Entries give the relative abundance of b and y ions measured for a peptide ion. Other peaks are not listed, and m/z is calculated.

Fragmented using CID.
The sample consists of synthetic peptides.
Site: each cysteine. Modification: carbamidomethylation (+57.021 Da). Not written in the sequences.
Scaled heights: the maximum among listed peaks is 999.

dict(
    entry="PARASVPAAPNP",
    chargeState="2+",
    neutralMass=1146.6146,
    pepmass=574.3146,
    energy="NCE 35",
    mz=[230.114,291.672,327.166,396.235,398.203,411.235,459.761,469.241,483.267,490.270,516.783,525.788,566.293,582.336,679.389,750.426,821.463,823.431,918.516,1032.558],
    y=[20,90,450,10,60,50,110,20,40,20,669,40,629,270,10,90,999,40,10,60],
    ann=["y(2)","b(6)²⁺","y(3)","b(4)","y(4)","b(9)²⁺","b(10)²⁺","y(5)","b(5)","y(10)²⁺","b(11)²⁺","y(11)²⁺","y(6)","b(6)","b(7)","b(8)","b(9)","y(9)","b(10)","b(11)"]
)

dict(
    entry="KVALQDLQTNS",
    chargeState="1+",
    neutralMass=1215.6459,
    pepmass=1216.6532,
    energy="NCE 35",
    mz=[412.292,449.199,540.350,562.283,655.377,677.310,768.461,805.369,896.520,918.453,989.490,997.568,1088.558,1111.611],
    y=[30,20,140,10,609,20,490,50,819,70,50,539,60,999],
    ann=["b(4)","y(4)","b(5)","y(5)","b(6)","y(6)","b(7)","y(7)","b(8)","y(8)","y(9)","b(9)","y(10)","b(10)"]
)

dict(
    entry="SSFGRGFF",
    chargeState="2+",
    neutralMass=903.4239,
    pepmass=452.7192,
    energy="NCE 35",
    mz=[166.086,175.071,313.155,322.140,365.687,370.176,379.161,409.203,526.277,535.262,583.299,592.284,730.367,739.352,817.399],
    y=[220,170,50,20,999,80,20,130,20,60,400,30,599,440,10],
    ann=["y(1)","b(2)","y(2)","b(3)","y(6)²⁺","y(3)","b(4)","y(7)²⁺","y(4)","b(5)","y(5)","b(6)","y(6)","b(7)","y(7)"]
)

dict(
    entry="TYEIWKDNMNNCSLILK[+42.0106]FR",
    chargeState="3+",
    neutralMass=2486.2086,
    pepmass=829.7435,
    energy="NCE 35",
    mz=[265.118,322.187,359.734,394.161,411.213,459.792,492.293,507.245,539.807,591.268,596.829,605.377,648.290,653.850,693.324,705.311,718.461,719.371,776.392,785.327,821.419,885.385,897.953,918.577,936.446,941.927,990.993,998.469,1047.535,1050.489,1078.608,1083.522,1112.056,1157.056,1181.530,1192.651,1193.588,1295.573,1306.694,1409.615,1569.646],
    y=[80,200,20,160,20,10,509,120,40,40,30,999,40,110,160,120,749,300,170,370,130,270,310,370,80,340,480,260,430,60,130,390,739,150,90,60,40,60,30,30,10],
    ann=["b(2)","y(2)","y(5)²⁺","b(3)","b(6)²⁺","y(7)²⁺","y(3)","b(4)","y(8)²⁺","b(9)²⁺","y(9)²⁺","y(4)","b(10)²⁺","y(10)²⁺","b(5)","b(11)²⁺","y(5)","y(11)²⁺","y(12)²⁺","b(12)²⁺","b(6)","b(14)²⁺","y(14)²⁺","y(7)","b(7)","b(15)²⁺","y(15)²⁺","b(16)²⁺","y(16)²⁺","b(8)","y(8)","b(17)²⁺","y(17)²⁺","b(18)²⁺","b(9)","y(9)","y(18)²⁺","b(10)","y(10)","b(11)","b(12)"]
)

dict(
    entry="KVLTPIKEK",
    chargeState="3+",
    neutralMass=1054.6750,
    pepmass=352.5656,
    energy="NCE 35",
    mz=[147.113,307.697,341.255,404.250,414.763,442.302,455.292,464.297,517.334,614.387,715.435],
    y=[266,266,666,200,599,333,733,999,67,200,67],
    ann=["y(1)","y(5)²⁺","b(3)","y(3)","y(7)²⁺","b(4)","b(8)²⁺","y(8)²⁺","y(4)","y(5)","y(6)"]
)

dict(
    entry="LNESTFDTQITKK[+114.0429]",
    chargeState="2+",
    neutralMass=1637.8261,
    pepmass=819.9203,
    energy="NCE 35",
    mz=[261.156,357.177,389.251,416.748,444.209,474.261,490.298,545.257,547.796,598.320,603.382,641.836,689.846,692.325,706.357,731.441,763.378,807.352,832.489,908.400,947.516,1036.458,1094.584,1149.542,1195.632,1250.590,1282.664,1378.685,1411.706],
    y=[480,240,470,30,80,20,999,60,20,40,689,100,30,90,539,400,619,260,779,90,879,190,849,350,430,190,480,380,100],
    ann=["y(1)","b(3)","y(2)","y(6)²⁺","b(4)","y(7)²⁺","y(3)","b(5)","y(8)²⁺","y(9)²⁺","y(4)","y(10)²⁺","b(12)²⁺","b(6)","y(11)²⁺","y(5)","y(12)²⁺","b(7)","y(6)","b(8)","y(7)","b(9)","y(8)","b(10)","y(9)","b(11)","y(10)","b(12)","y(11)"]
)

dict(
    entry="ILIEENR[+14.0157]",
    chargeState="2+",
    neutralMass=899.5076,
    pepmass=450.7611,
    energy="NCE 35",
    mz=[189.135,227.175,303.178,337.677,340.259,394.219,432.220,469.302,561.263,598.345,674.347,787.431],
    y=[10,410,40,170,100,30,100,30,300,20,999,40],
    ann=["y(1)","b(2)","y(2)","y(5)²⁺","b(3)","y(6)²⁺","y(3)","b(4)","y(4)","b(5)","y(5)","y(6)"]
)

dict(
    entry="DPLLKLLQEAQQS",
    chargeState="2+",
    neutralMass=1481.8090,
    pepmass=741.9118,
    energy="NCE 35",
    mz=[234.108,326.171,362.167,433.204,439.255,525.813,561.332,562.247,567.350,579.330,625.361,635.872,680.434,684.398,689.390,690.305,793.518,803.389,916.473,921.577,1044.568,1050.619,1121.656,1157.652,1249.715],
    y=[79,68,91,79,182,136,125,216,79,159,590,102,340,45,942,999,556,68,102,579,79,307,568,34,556],
    ann=["y(2)","b(3)","y(3)","y(4)","b(4)","b(9)²⁺","b(10)²⁺","y(5)","b(5)","y(10)²⁺","b(11)²⁺","y(11)²⁺","b(6)","y(12)²⁺","b(12)²⁺","y(6)","b(7)","y(7)","y(8)","b(8)","y(9)","b(9)","b(10)","y(10)","b(11)"]
)

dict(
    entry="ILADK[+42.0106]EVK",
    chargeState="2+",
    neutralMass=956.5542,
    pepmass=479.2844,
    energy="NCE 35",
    mz=[147.113,227.175,246.181,298.213,366.200,413.239,422.742,545.329,660.356,712.388,731.393,811.456,844.477],
    y=[10,240,20,30,20,20,30,30,70,30,999,50,70],
    ann=["y(1)","b(2)","y(2)","b(3)","y(6)²⁺","b(4)","y(7)²⁺","y(4)","y(5)","b(6)","y(6)","b(7)","y(7)"]
)

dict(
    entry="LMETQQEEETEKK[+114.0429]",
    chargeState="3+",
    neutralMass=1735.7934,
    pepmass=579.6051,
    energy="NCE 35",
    mz=[245.132,261.156,374.174,374.695,389.251,475.222,503.738,518.293,567.767,603.281,619.341,631.797,682.320,731.339,738.830,746.842,748.384,812.362,860.382,877.426,989.424],
    y=[80,10,30,10,50,30,30,50,180,30,80,30,140,999,180,839,180,180,30,20,10],
    ann=["b(2)","y(1)","b(3)","y(5)²⁺","y(2)","b(4)","y(7)²⁺","y(3)","y(8)²⁺","b(5)","y(4)","y(9)²⁺","y(10)²⁺","b(6)","b(12)²⁺","y(11)²⁺","y(5)","y(12)²⁺","b(7)","y(6)","b(8)"]
)

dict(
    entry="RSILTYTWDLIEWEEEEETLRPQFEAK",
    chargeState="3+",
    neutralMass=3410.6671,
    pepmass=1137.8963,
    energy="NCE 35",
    mz=[470.309,494.261,494.782,545.306,568.790,571.356,609.828,625.332,674.349,681.874,719.372,734.420,738.870,746.396,803.391,835.467,839.435,867.913,875.473,903.957,960.952,968.478,988.557,1021.547,1025.474,1032.999,1082.016,1089.605,1097.521,1196.071,1212.566,1218.648,1249.658,1289.111,1339.635,1347.158,1347.690,1362.742,1395.685,1421.166,1459.714,1471.690,1476.733,1491.784,1533.248,1584.774,1605.776,1633.288,1677.864,1734.818,1806.906,1920.897,1935.949],
    y=[20,30,30,30,10,30,30,10,20,10,250,50,30,20,40,60,20,10,150,10,130,20,80,40,80,30,20,90,30,20,10,80,120,20,40,180,999,150,20,10,120,20,60,180,20,50,50,30,50,50,30,30,20],
    ann=["b(4)","y(4)","y(8)²⁺","y(9)²⁺","b(9)²⁺","b(5)","y(10)²⁺","b(10)²⁺","y(11)²⁺","b(11)²⁺","y(6)","b(6)","y(12)²⁺","b(12)²⁺","y(13)²⁺","b(7)","b(13)²⁺","y(14)²⁺","y(7)","b(14)²⁺","y(15)²⁺","b(15)²⁺","y(8)","b(8)","y(16)²⁺","b(16)²⁺","y(17)²⁺","y(9)","b(17)²⁺","y(19)²⁺","b(19)²⁺","y(10)","b(10)","y(20)²⁺","y(21)²⁺","b(21)²⁺","y(11)","b(11)","b(22)²⁺","y(22)²⁺","b(23)²⁺","y(23)²⁺","y(12)","b(12)","b(24)²⁺","y(25)²⁺","y(13)","b(26)²⁺","b(13)","y(14)","b(14)","y(15)","b(15)"]
)

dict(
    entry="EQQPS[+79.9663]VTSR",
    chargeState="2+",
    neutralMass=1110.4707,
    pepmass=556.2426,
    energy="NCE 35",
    mz=[175.119,258.108,262.151,315.136,363.199,386.167,427.692,462.267,483.220,491.721,629.265,726.318,749.287,850.334,854.377,937.366],
    y=[30,60,60,10,180,80,90,60,40,70,80,999,20,10,20,30],
    ann=["y(1)","b(2)","y(2)","y(5)²⁺","y(3)","b(3)","y(7)²⁺","y(4)","b(4)","y(8)²⁺","y(5)","y(6)","b(6)","b(7)","y(7)","b(8)"]
)

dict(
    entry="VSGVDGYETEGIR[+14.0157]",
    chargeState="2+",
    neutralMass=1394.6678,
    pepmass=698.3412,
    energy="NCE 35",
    mz=[244.129,302.219,343.198,359.240,458.225,469.733,488.283,515.246,527.246,576.780,589.330,605.291,648.807,678.309,718.373,807.352,881.436,908.400,938.458,1037.442,1053.485,1094.464,1152.553,1207.548,1209.575,1296.607],
    y=[60,20,130,210,230,20,100,40,40,30,310,210,240,150,519,100,200,30,729,70,999,10,40,80,110,20],
    ann=["b(3)","y(2)","b(4)","y(3)","b(5)","y(8)²⁺","y(4)","b(6)","y(9)²⁺","y(10)²⁺","y(5)","y(11)²⁺","y(12)²⁺","b(7)","y(6)","b(8)","y(7)","b(9)","y(8)","b(10)","y(9)","b(11)","y(10)","b(12)","y(11)","y(12)"]
)